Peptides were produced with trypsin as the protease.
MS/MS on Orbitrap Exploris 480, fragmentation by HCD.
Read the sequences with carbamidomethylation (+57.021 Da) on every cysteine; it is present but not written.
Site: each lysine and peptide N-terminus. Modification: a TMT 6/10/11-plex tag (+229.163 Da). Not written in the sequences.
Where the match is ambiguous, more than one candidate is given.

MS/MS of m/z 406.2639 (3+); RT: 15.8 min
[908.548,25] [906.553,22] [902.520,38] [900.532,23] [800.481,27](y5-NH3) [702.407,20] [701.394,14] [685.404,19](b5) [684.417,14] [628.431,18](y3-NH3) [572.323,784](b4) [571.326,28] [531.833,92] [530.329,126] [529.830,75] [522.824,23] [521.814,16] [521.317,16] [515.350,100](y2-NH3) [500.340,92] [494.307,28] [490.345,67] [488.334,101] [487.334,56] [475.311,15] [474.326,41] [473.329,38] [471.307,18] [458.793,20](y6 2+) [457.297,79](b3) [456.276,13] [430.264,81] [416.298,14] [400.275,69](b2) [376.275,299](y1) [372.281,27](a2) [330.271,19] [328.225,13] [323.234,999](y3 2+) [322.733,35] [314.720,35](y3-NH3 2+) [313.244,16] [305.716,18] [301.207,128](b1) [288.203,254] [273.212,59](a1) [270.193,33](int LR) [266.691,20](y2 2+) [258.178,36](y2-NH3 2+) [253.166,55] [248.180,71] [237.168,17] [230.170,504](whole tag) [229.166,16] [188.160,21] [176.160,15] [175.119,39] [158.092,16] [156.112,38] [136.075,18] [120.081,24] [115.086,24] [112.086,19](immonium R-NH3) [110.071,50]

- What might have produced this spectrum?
  AVGN[+0.9840]LRK - 0.99

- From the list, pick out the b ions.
  b1, b2, b3, b4 and b5.

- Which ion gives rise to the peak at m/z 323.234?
  The signal at m/z 323.234 is annotated y3 2+: the last 3 residues (LRK), charge 2+.

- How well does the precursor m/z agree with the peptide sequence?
  The error is -0.5 ppm, given a calculated m/z of 406.2641.